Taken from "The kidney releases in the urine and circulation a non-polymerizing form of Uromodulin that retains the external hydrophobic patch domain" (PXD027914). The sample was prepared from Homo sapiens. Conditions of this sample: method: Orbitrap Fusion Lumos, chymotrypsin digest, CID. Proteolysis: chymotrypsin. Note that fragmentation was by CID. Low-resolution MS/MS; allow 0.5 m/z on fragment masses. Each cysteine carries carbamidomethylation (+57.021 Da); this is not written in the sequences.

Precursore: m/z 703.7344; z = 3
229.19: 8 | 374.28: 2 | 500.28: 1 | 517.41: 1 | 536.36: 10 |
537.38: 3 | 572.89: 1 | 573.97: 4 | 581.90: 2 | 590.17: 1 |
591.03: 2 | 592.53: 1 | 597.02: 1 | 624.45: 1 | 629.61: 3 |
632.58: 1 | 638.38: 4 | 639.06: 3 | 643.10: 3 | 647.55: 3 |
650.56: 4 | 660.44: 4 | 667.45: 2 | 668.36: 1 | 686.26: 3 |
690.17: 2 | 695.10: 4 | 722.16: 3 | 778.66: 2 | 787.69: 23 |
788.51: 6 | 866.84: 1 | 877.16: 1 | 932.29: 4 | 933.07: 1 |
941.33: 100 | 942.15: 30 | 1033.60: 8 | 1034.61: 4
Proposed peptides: {"KELTLEDLKITGTMPPLPL": "very likely, 90%"}
Mods: none
From protein: Monocyte differentiation antigen CD14 (CD14, P08571)
Species: Homo sapiens
Observed mass: 2108.181 Da
Fragment matches: 229.19 y2 | 536.36 y5 | 643.10 b11^2 | 722.16 b13^2 | 787.69 b14^2 | 941.33 b17^2 | 778.66 b14-H2O^2 | 537.38 y5 13C